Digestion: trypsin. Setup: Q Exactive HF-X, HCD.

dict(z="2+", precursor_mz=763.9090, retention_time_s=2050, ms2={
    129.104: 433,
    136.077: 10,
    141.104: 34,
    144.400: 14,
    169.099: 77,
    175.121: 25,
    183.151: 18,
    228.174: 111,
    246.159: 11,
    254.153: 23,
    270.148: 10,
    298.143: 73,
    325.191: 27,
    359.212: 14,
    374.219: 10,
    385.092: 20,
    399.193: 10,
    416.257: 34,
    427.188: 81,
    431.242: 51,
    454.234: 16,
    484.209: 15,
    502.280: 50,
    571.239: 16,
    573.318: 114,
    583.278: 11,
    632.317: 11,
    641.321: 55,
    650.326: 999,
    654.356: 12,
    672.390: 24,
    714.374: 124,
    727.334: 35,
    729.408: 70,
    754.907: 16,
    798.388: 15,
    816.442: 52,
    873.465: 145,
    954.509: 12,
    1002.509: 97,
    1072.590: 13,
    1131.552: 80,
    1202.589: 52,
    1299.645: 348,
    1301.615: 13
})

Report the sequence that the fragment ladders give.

The precursor, m/z 763.9090 with charge state 2+, has neutral mass 1525.803 Da.

The y series goes from the C-terminus, and its starting value is water plus a proton (19.018):
y1 175.121: +156.103 = R
y2 246.159: +71.038 = A
y? 374.219: +128.060 = maybe Q, or A + G; order not shown
y? 431.242: +57.023 = G
y? 502.280: +71.038 = A
y? 573.318: +71.038 = A
y? 672.390: +99.072 = V
y? 729.408: +57.018 = G
y? 816.442: +87.034 = S
y? 873.465: +57.023 = G
y? 1002.509: +129.044 = E
y? 1131.552: +129.043 = E
y? 1202.589: +71.037 = A
y? 1299.645: +97.056 = P
What remains between the final y ion and the whole peptide (MH+)? 227.17 = maybe K + V; order not shown

b ions in order from the N-terminus, measured from a proton (1.007):
b2 228.174: +227.167 = maybe K + V; order not shown
b? 654.356: +426.182 = a stretch of undetermined residues
b? 954.509: +300.153 = a stretch of undetermined residues

That gives (227.167 Da)PAEEGSGVAAG(128.060 Da)AR; these steps do not settle the rest.

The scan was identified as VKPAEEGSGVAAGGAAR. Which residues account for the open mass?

Gap 227.167 -> VK (227.163)
Gap 128.060 -> GA (128.059)
The whole peptide comes to 1525.785 Da, against 1525.803 measured.

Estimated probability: 0.99
What each peak is: 175.121 = y1, 246.159 = y2, 374.219 = y4, 431.242 = y5, 502.280 = y6, 573.318 = y7, 672.390 = y8, 729.408 = y9, 816.442 = y10, 873.465 = y11, 1002.509 = y12, 1131.552 = y13, 1202.589 = y14, 1299.645 = y15, 650.326 = y15²⁺, 714.374 = y16²⁺, 228.174 = b2, 654.356 = b6, 954.509 = b10, 754.907 = precursor-H2O²⁺, 141.104 = int PA-CO, 169.099 = int PA, 298.143 = int PAE, 427.188 = int PAEE, 484.209 = int PAEEG, 571.239 = int PAEEGS